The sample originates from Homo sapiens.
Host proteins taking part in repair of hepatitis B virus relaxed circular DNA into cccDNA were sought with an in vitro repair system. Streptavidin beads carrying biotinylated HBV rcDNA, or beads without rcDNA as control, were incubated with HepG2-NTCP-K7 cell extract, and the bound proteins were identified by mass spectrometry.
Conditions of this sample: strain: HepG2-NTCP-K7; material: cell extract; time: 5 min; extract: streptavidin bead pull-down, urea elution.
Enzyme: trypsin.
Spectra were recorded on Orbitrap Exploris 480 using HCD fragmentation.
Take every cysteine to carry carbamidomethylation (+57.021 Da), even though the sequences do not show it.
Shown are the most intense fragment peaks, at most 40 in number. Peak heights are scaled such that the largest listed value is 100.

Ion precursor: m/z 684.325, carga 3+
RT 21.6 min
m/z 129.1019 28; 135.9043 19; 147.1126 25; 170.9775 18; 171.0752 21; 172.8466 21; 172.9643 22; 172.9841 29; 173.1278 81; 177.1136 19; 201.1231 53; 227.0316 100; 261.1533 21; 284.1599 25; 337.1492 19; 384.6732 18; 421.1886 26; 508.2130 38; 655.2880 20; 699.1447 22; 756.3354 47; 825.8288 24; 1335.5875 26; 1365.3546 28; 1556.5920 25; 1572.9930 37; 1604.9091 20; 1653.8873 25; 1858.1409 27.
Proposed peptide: LSTSGNRPPANAETFSCNK
Match probability: 90%
Other candidates: none in contention
Elemental formula: C84H135N27O31S; Calculated mass: 2049.9538 Da; Share of listed intensity explained: 44%; Cleavages seen: 8 of 18; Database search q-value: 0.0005; Source protein: Structural maintenance of chromosomes flexible hinge domain-containing protein 1 (SMCHD1, A6NHR9); Protein positions: 1417-1435; Precursor neutral mass: 2049.953 Da; Residues whose order the peaks leave open: L1-S2, T3-R7, P8-E13
Peak assignments:
173.1278  a2
201.1231  b2
756.3354  y6
508.2130  y4
129.1019  y1-H2O
1335.5875  y12
421.1886  y3
147.1126  y1
284.1599  b3-H2O
261.1533  y2
655.2880  y5